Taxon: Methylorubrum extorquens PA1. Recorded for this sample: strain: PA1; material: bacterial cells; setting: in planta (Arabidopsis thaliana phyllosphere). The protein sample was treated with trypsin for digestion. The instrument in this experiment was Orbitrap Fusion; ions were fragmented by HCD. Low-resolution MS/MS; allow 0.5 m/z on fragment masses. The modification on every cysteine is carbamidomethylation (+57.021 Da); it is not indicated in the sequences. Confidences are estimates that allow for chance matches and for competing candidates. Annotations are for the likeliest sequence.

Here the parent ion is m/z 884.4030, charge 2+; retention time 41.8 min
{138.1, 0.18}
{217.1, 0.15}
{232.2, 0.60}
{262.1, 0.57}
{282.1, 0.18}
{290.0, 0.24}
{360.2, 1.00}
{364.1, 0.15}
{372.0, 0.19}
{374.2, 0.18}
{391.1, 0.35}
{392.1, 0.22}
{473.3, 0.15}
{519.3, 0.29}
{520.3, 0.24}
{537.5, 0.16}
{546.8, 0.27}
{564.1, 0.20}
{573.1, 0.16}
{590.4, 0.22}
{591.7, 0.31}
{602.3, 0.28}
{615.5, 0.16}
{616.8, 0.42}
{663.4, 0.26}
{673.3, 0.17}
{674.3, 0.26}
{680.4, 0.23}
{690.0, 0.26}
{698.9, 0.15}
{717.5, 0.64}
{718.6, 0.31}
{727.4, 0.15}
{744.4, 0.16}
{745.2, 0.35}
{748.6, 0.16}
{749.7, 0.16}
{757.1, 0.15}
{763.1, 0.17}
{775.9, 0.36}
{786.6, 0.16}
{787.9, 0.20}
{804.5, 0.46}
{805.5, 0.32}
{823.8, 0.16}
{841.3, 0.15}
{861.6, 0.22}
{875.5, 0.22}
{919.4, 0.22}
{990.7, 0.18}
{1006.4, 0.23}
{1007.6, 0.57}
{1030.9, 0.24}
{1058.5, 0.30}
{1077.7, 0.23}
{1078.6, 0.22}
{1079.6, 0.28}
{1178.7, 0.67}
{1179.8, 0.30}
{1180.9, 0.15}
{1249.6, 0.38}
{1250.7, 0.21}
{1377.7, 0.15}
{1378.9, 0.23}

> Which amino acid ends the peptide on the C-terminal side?
It is arginine (R).

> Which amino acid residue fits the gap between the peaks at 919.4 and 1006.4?
The gap equals 87.0 and corresponds to serine (S), which has a residue mass of 87.0.

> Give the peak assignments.
232.2	y2 +GR
360.2	y3 +Q
473.3	y4 +I
717.5	y6 +PF
804.5	y7 +S
919.4	y8 +D
1006.4	y9 +S
1077.7	y10 +A
1178.7	y11 +T
1249.6	y12 +A
1377.7	y13 +Q
262.1	b2 +M[+15.9949]N
391.1	b3 +E
519.3	b4 +Q
602.3	y5-H2O
374.2	b3-NH3
573.1	b5-NH3
673.3	b6-H2O
674.3	b6-NH3
875.5	p-H2O++
718.6	y6 13C
1179.8	y11 13C
1250.7	y12 13C

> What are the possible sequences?
M[+15.9949]NEQATASDSPFIQGR - 0.99

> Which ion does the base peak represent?
The peak at m/z 360.2 is y3: the last 3 residues (QGR), charge 1+.